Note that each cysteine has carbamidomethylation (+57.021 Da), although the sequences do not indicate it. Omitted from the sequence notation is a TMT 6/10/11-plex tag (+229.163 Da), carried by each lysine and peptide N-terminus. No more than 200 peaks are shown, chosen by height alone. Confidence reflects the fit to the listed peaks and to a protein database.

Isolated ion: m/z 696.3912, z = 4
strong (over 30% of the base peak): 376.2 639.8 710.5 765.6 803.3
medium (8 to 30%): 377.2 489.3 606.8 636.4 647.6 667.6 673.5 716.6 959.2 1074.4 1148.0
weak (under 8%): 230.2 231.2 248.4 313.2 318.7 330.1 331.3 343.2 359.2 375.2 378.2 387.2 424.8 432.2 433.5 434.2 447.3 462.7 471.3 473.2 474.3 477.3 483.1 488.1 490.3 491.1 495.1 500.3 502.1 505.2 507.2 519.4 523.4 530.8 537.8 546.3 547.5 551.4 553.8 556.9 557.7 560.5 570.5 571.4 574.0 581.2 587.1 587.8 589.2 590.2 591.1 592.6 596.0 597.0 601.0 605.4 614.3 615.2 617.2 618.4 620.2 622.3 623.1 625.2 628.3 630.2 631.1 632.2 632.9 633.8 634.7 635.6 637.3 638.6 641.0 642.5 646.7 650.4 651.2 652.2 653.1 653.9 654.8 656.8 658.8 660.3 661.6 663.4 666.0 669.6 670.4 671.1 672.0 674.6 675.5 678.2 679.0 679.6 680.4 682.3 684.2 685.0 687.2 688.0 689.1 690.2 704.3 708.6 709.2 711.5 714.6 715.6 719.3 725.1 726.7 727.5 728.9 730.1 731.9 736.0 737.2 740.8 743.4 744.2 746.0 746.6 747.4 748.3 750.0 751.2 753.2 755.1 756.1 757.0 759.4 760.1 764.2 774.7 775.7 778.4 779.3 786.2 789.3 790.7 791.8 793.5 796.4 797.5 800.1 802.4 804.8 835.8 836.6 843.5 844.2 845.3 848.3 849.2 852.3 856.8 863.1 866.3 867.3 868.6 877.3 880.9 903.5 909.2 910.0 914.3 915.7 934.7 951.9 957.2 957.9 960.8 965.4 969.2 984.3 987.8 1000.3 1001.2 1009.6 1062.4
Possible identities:
* KADNPQCLLGDFVTEFLK: 0.99
Modified residues: only the fixed ones
Elemental formula: C118[13C]12H207N26[15N]3O35S
Calculated mass: 2781.5344 Da
Mass error: +0.5 ppm
Share of listed intensity explained: 36%
Cleavages seen: 7 of 17
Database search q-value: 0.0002
Protein match: Rab3 GTPase-activating protein catalytic subunit (Rab3gap1, Q80UJ7)
Peak annotations:
376.2: y1
377.2: y1 13C
489.3: y2
490.3: y2 13C
633.8: y9-H2O++
636.4: y3
637.3: y3 13C
750.0: b9++
756.1: y11++
765.6: y4
866.3: y5
867.3: y5 13C
959.2: b13++
1009.6: b14++
1074.4: b15++
1148.0: b16++

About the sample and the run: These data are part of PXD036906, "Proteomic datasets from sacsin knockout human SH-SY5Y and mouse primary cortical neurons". The origin of the sample is Mus musculus. The proteins were cleaved with trypsin. Fragmentation method: CID. Low-resolution MS/MS; allow 0.5 m/z on fragment masses.